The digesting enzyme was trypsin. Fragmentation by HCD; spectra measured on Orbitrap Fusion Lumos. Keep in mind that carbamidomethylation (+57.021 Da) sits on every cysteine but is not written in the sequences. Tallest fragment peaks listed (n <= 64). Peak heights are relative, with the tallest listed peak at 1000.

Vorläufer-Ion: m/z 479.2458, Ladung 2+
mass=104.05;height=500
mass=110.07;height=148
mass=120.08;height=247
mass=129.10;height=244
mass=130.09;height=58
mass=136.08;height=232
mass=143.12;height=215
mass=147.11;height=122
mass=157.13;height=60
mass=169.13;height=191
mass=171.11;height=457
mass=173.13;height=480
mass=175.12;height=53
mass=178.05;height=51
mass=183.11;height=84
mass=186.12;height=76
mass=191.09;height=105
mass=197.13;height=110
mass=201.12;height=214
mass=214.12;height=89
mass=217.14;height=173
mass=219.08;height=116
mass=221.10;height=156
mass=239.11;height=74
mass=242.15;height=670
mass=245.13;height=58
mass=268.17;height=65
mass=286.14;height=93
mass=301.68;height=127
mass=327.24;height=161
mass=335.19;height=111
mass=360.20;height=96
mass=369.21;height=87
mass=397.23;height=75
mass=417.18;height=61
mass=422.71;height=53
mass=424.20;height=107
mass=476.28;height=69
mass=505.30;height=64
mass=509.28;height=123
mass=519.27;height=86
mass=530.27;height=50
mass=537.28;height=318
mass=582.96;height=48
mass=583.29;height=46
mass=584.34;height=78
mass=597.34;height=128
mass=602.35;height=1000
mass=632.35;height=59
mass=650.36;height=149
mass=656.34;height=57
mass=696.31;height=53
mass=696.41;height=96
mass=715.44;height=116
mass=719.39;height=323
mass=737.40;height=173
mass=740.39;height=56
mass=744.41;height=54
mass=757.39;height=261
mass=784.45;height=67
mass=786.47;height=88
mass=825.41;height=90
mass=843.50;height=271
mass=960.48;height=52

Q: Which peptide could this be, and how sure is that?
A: HTGAGILSMA
Match confidence: almost certain

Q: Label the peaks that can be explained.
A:
M immonium	104.05
H immonium	110.07
y2	221.10
b2	239.11
AGI internal	242.15
b8-H2O++	360.20
b5	424.20
a6	509.28
b6-H2O	519.27
b6	537.28
b7-H2O	632.35
b7	650.36
b8	737.40